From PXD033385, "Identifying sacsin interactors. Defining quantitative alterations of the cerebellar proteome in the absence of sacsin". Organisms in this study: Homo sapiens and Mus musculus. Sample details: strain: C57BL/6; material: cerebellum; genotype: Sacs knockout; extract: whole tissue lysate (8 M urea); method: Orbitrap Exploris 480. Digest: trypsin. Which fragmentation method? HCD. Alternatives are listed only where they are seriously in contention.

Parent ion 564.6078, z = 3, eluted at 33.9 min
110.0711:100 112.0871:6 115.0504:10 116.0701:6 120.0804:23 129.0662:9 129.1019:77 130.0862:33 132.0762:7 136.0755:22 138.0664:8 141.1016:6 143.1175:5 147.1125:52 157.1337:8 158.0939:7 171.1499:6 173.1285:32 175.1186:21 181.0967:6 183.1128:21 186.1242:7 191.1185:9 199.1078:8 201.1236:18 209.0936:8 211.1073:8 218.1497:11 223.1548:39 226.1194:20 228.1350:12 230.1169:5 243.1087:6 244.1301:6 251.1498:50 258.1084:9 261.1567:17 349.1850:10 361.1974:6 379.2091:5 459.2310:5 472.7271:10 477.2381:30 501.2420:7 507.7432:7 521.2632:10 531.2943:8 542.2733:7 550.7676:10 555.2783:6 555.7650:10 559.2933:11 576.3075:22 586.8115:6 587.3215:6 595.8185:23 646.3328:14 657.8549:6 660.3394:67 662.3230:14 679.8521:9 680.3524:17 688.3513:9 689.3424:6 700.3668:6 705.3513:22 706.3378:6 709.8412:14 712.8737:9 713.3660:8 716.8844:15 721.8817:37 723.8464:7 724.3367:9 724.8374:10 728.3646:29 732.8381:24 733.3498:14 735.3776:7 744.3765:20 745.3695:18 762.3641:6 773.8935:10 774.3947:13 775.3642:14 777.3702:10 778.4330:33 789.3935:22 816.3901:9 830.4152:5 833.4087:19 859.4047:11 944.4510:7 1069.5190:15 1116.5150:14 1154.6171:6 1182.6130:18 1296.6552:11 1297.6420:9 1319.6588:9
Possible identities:
  (+43.01)-ALSRQEMQEVQSSR [0.80]
What each peak is:
175.1186 → y1
349.1850 → y3
477.2381 → y4
576.3075 → y5
705.3513 → y6
833.4087 → y7
689.3424 → y11++
732.8381 → y12++
789.3935 → y13++
115.0504 → b1
228.1350 → b2
728.3646 → b6
859.4047 → b7
1116.5150 → b9
158.0939 → y1-NH3
459.2310 → y4-H2O
230.1169 → y4-H2O++
559.2933 → y5-NH3
816.3901 → y7-NH3
723.8464 → y12-H2O++
724.3367 → y12-NH3++
112.0871 → immonium R-NH3
724.8374 → y12-NH3++ isotope